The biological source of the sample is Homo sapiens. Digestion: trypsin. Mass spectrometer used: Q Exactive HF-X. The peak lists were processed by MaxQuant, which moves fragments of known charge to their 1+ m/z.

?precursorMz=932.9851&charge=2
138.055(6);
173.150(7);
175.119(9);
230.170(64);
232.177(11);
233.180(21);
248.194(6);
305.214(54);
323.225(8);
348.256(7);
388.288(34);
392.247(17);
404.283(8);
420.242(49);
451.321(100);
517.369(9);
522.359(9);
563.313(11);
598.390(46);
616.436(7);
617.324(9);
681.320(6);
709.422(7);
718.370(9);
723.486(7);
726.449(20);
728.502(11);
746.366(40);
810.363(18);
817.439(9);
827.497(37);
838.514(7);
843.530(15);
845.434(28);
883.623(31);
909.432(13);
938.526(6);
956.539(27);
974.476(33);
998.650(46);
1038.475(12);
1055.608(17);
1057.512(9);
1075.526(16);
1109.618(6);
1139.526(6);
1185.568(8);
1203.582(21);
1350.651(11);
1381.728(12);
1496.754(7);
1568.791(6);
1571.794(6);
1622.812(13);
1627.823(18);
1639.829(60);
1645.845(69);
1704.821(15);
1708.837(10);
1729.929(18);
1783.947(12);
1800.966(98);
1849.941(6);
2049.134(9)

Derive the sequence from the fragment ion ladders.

Neutral mass 1863.956 Da (precursor m/z 932.9851, 2+).

y series, reading in from the C-terminus, initial value water plus a proton (19.018):
y1 451.321: +432.303 = K(+304.21)
y2 598.390: +147.069 = F
y3 726.449: +128.059 = Q
y4 827.497: +101.048 = T
y5 956.539: +129.042 = E
y6 1055.608: +99.069 = V
Last y ion to whole peptide (MH+): 809.35 = residues left unassigned

b series | from N-terminus | start H+ (1.007):
b1 420.242: +419.235 = D with the terminal +304.21
b3 681.320: +261.078 = a gap that could be C(+57.02) + T, or M(+15.99) + N
b4 810.363: +129.043 = E
b5 909.432: +99.069 = V
b6 1038.475: +129.043 = E
b7 1139.526: +101.051 = T
MH+ minus water minus the last b ion: 707.43 = residues left unassigned

The steps fix (+304.21)-D[gap 261.078]EVETQFK(+304.21), where a mass stands for residues that they leave open.

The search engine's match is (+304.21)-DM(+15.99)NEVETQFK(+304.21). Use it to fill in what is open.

The gap of 261.078 is M(+15.99)N, calculated 261.078.
The whole peptide comes to 1863.953 Da, against 1863.956 measured.

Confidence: 99%
Marked peaks: 451.321 = y1+; 598.390 = y2+; 726.449 = y3+; 827.497 = y4+; 956.539 = y5+; 1055.608 = y6+; 420.242 = b1+; 681.320 = b3+; 810.363 = b4+; 909.432 = b5+; 1038.475 = b6+; 1139.526 = b7+; 709.422 = y3-NH3+; 938.526 = y5-H2O+; 1381.728 = y9-CH4SO+; 617.324 = b3-CH4SO+; 746.366 = b4-CH4SO+; 845.434 = b5-CH4SO+; 974.476 = b6-CH4SO+; 1075.526 = b7-CH4SO+; 1203.582 = b8-CH4SO+; 1350.651 = b9-CH4SO+; 392.247 = a1+; 305.214 = whole tag